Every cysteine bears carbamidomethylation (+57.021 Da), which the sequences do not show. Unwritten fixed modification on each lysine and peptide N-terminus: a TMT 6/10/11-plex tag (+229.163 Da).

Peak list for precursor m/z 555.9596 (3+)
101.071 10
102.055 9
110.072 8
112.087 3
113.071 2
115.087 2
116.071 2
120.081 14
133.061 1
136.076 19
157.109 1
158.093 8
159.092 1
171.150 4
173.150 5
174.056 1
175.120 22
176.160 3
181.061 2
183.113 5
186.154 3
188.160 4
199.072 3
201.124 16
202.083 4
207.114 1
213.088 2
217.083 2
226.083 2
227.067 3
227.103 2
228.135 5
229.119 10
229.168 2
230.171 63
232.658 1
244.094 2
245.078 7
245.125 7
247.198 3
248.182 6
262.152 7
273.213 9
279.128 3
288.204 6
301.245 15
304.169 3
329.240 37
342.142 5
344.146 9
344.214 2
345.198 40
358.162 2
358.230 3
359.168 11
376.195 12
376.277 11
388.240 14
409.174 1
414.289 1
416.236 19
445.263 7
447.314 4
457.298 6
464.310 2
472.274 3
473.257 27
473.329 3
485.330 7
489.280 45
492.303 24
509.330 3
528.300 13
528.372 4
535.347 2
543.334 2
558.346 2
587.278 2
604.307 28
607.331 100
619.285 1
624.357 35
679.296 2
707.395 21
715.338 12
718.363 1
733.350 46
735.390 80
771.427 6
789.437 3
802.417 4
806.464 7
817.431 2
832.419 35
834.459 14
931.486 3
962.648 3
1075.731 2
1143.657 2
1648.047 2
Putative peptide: VYDQVVEDLNSR
Match probability: 99%
PTMs: only the fixed ones; Precursor error: -0.2 ppm
Assignments: 101.071 Imm-Q | 102.055 Imm-E | 112.087 Imm-R-NH3 | 136.076 Imm-Y | 157.109 y1-H2O | 158.093 y1-NH3 | 175.120 y1 | 201.124 int. VE-CO | 202.083 int. NS | 217.083 int. ED-CO | 227.067 int. ED-H2O | 228.135 int. QV | 229.119 int. VE | 230.171 whole tag | 244.094 int. DQ | 245.078 int. ED | 245.125 y2-NH3 | 262.152 y2 | 301.245 a1 | 329.240 b1 | 344.146 int. VED | 358.162 int. EDL | 359.168 y3-NH3 | 376.195 y3 | 464.310 a2 | 489.280 y4 | 492.303 b2 | 587.278 y5-NH3 | 604.307 y5 | 607.331 b3 | 707.395 a4 | 715.338 y6-H2O | 718.363 b4-NH3 | 733.350 y6 | 735.390 b4 | 806.464 a5 | 817.431 b5-NH3 | 832.419 y7 | 834.459 b5 | 931.486 y8

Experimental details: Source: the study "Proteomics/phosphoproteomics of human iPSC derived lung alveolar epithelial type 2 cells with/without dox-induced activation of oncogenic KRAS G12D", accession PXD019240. Biological source: Homo sapiens. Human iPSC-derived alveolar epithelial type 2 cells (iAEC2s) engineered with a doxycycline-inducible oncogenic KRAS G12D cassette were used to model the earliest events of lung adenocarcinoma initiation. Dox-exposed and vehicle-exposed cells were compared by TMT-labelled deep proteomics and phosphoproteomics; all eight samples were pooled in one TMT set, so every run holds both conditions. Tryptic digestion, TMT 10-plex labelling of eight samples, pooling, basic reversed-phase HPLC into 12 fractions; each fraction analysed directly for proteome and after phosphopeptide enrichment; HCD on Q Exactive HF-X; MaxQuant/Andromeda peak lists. Recorded for this sample: strain: iPSC line with NKX2-1 GFP and SFTPC tdTomato reporters; material: iPSC-derived alveolar epithelial type 2 cells; genotype: doxycycline-inducible KRAS G12D in AAVS1; extract: whole proteome; tmt mix: doxycycline vs vehicle. Proteolysis was carried out with trypsin. The data come from Q Exactive HF-X. Fragments with a clear isotope pattern were recalculated as singly charged ions.